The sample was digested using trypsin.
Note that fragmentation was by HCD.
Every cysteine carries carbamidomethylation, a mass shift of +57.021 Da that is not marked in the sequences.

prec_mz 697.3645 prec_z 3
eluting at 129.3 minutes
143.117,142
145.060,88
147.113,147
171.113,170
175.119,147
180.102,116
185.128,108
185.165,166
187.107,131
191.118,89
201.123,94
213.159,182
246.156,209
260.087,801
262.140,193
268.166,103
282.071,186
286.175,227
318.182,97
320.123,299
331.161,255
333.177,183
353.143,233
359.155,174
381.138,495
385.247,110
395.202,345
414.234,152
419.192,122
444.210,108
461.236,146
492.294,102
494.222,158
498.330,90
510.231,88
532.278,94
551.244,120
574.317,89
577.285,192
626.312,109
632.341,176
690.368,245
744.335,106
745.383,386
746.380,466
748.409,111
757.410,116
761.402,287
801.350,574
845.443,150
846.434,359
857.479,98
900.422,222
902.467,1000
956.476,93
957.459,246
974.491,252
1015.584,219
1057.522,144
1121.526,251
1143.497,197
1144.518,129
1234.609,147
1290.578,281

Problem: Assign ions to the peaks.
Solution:
y1 +K 147.113
y2 +D 262.140
y3 +A 333.177
y4 +Q 461.236
y5 +I 574.317
y7 +GN 745.383
y8 +T 846.434
y9 +Q 974.491
y10 +M[Oxidation] 1121.526
y11 +L 1234.609
b2 +SG 145.060
b3 +D 260.087
b4 +V 359.155
b8 757.410
y4-NH3 444.210
y9-H2O 956.476
y9-NH3 957.459
y10-CH4SO 1057.522
b7-H2O 626.312
a4 331.161
internal-LTA-H2O 268.166
internal-LTA 286.175
internal-VLTA 385.247

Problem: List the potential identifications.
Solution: SGDVLTALVLM[Oxidation]QTGNIQADK 99%